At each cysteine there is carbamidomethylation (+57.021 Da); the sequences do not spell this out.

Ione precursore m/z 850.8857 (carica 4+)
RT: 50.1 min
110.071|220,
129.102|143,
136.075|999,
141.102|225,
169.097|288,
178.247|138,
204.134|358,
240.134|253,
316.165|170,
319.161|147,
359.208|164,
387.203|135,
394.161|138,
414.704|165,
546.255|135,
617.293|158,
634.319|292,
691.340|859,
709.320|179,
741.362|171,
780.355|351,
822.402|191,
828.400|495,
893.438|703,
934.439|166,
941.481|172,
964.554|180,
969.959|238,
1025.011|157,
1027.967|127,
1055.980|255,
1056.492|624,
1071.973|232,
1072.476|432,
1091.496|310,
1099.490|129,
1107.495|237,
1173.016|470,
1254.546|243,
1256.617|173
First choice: APAFTEYLYM[Dioxidation]AGDANSWSHSDILHGPAFDGK
Chance of being right: 65%
Precursor neutral mass: 3399.514 Da
Matched peaks:
mz,ion
204.134,y2 +GK
319.161,y3 +D
634.319,y6 +PAF
691.340,y7 +G
828.400,y8 +H
414.704,y8++
941.481,y9 +L
1256.617,y12 +SDI
934.439,y17++
969.959,y18++ +A
1055.980,y20++ +GD
1091.496,y21++ +A
1173.016,y22++ +M[Dioxidation]
1254.546,y23++ +Y
169.097,b2 +AP
240.134,b3 +A
387.203,b4 +F
617.293,b6 +TE
780.355,b7 +Y
893.438,b8 +L
129.102,y1-H2O
141.102,a2
359.208,a4
316.165,internal PAF
394.161,internal TEY
546.255,internal PAFTE
709.320,internal PAFTEY
110.071,immonium H
136.075,immonium Y

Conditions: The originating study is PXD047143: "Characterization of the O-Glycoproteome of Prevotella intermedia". The sample was obtained from Prevotella intermedia ATCC 25611 = DSM 20706. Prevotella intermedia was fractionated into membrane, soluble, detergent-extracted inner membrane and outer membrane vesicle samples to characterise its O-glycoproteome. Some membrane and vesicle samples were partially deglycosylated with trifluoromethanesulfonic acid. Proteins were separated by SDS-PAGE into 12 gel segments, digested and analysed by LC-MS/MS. Conditions of this sample: strain: ATCC 25611. Proteolytic enzyme: trypsin. Acquired on Orbitrap Fusion Lumos.